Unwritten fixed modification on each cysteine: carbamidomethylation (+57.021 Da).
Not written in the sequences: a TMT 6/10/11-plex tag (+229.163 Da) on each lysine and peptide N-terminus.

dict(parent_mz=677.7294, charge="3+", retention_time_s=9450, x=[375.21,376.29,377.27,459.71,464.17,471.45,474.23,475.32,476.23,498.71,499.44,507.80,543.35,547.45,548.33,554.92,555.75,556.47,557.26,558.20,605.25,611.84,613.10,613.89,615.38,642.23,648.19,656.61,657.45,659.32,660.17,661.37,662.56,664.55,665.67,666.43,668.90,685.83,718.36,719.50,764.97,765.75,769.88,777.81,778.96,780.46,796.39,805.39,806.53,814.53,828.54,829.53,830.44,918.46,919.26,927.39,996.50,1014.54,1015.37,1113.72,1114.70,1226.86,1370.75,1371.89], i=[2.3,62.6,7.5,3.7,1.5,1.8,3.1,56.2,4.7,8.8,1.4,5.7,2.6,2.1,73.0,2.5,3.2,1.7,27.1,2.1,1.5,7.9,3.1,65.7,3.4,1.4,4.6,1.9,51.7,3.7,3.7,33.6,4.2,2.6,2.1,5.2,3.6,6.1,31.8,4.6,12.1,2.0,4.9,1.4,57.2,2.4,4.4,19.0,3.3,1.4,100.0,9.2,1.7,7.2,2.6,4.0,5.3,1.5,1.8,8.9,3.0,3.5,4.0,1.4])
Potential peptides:
* IQPEVMSVISGWVK | 99%
Mods: only the fixed ones
Formula: C88[13C]8H157N19[15N]2O24S
Theoretical neutral mass: 2030.1640 Da
Precursor mass error: +1.2 ppm
Cleavages seen: 9 of 13
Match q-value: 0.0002
Identified fragments: 828.54 -> b13++; 548.33 -> b8-H2O++; 613.89 -> b9++; 376.29 -> y1; 778.96 -> b12++; 475.32 -> y2; 657.45 -> b10++; 661.37 -> y3; 718.36 -> y4; 557.26 -> b8++; 805.39 -> y5; 1113.72 -> b8; 498.71 -> b7-H2O++; 377.27 -> y1 13C; 918.46 -> y6; 685.83 -> b11++; 507.80 -> b7++; 996.50 -> b7-H2O; 769.88 -> b12-H2O++; 476.23 -> y2 13C; 719.50 -> y4 13C; 796.39 -> b5; 662.56 -> y3 13C; 927.39 -> b6; 1370.75 -> b11; 459.71 -> y6++; 806.53 -> y5 13C; 1114.70 -> b8 13C; 1014.54 -> b7; 1371.89 -> b11 13C

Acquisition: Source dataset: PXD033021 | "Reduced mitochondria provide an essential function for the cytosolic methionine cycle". Sample from Paratrimastix pyriformis. The sample: material: cells; tmt channels: differential centrifugation subcellular fractions (LOPIT). Enzymatic digestion was performed using trypsin. Note that the data were acquired on Orbitrap Fusion with CID fragmentation. Expect fragment mass errors of up to 0.5 m/z.